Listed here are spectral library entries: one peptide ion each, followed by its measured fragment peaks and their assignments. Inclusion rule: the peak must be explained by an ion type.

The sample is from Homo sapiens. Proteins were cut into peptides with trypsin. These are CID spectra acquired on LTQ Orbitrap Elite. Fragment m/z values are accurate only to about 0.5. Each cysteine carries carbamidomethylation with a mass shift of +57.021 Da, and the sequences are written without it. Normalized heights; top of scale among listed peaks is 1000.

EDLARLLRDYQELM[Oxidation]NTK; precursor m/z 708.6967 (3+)
pk 541.99 147 b9^2+, pk 585.36 22 b5, pk 622.36 25 y5, pk 627.44 227 y15^3+, pk 687.77 1000 b11^2+,
pk 751.98 87 b12^2+, pk 967.58 29 b8, pk 1042.47 26 y8
Estimated confidence: 99%

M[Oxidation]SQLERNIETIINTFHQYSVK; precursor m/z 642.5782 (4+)
pk 494.81 354 b8^2+, pk 618.96 642 y10^2+, pk 624.21 206 y5, pk 725.88 402 y12^2+, pk 778.60 590 y19^3+,
pk 790.73 1000 y13^2+
Estimated confidence: 99%